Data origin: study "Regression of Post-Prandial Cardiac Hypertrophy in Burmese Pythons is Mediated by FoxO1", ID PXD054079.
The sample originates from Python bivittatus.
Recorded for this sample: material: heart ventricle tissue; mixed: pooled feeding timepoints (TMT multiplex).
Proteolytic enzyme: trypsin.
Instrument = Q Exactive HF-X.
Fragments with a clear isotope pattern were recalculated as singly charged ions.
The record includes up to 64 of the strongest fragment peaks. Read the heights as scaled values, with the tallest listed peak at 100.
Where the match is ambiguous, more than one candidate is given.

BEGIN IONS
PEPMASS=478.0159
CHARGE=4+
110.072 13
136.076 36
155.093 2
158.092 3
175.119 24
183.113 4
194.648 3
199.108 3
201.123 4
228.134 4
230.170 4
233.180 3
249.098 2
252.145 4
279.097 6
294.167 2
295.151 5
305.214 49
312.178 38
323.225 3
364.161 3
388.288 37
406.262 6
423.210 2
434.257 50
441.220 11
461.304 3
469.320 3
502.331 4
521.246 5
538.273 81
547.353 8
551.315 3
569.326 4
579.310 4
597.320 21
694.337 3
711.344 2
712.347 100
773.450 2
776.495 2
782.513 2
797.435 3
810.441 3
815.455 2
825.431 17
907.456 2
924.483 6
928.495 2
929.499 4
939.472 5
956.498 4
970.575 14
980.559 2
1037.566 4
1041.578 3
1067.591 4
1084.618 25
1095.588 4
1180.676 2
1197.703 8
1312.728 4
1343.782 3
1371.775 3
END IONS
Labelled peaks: 110.072 = H immonium, 136.076 = Y immonium, 158.092 = y(1)-NH3+, 175.119 = y(1)+, 228.134 = int LN, 279.097 = int YD, 294.167 = y(2)-H2O+, 295.151 = y(2)-NH3+, 305.214 = cleaved tag, 312.178 = y(2)+, 364.161 = int PEH, 406.262 = a(1)+, 423.210 = y(3)-H2O+, 434.257 = b(1)+, 441.220 = y(3)+, 521.246 = y(4)-NH3+, 538.273 = y(4)+, 547.353 = int NK(tmtpro), 569.326 = a(2)+, 579.310 = b(2)-H2O+, 597.320 = b(2)+, 694.337 = b(3)-H2O+, 712.347 = b(3)+, 773.450 = int NK(tmtpro)PE, 797.435 = a(4)+, 825.431 = b(4)+, 939.472 = b(5)+, 970.575 = y(5)+, 1067.591 = y(6)-NH3+, 1084.618 = y(6)+, 1180.676 = y(7)-NH3+, 1197.703 = y(7)+, 1312.728 = y(8)+, 1343.782 = a(6)+, 1371.775 = b(6)+
Suggested sequence: (tmtpro)-EYDLNK(tmtpro)PEHR 99%
Modifications: a TMTpro tag on the N-terminus and a TMTpro tag on K6 | Precursor mass error: -0.3 ppm | Intensity explained: 82% | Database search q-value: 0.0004 | Protein match: Transmembrane 9 superfamily member (LOC103066213, A0A9F2QYZ0) | Position in protein: 114-123 | Organism: Python bivittatus